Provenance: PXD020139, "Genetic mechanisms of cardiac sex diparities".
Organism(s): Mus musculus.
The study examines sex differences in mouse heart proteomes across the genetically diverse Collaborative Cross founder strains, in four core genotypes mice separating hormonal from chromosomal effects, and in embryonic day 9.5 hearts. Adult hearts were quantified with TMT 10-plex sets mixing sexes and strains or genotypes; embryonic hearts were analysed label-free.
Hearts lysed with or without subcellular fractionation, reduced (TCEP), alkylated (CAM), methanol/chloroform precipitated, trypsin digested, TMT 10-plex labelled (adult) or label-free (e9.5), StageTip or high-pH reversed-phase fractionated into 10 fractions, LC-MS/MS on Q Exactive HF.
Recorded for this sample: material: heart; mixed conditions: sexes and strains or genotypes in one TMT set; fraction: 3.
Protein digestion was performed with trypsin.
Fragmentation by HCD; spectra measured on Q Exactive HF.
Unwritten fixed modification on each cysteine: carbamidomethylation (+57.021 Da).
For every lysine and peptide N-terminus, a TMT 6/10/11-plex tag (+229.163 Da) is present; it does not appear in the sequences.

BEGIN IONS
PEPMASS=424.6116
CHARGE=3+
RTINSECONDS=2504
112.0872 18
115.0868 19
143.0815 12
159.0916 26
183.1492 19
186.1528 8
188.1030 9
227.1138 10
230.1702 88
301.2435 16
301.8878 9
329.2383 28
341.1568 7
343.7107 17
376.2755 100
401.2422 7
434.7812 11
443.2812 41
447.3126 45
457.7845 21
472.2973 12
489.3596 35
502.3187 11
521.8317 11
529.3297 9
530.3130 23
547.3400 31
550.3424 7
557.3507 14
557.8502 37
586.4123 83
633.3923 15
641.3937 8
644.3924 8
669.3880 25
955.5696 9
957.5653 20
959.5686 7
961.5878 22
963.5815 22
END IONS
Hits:
  VNSRPIK - very high
Modified residues: only the fixed ones | Elemental formula: C51[13C]8H104N14[15N]2O14 | Matched intensity: 54% | Observed mass: 1270.813 Da | Order taken from the database: none
Identified fragments:
376.28  y1+
230.17  cleaved tag
586.41  y3+
443.28  b2+
489.36  y2+
329.24  b1+
669.39  b4-NH3+
530.31  b3+
112.09  R-NH3 immonium
343.71  b4++
301.24  a1+
472.30  y6++
502.32  a3+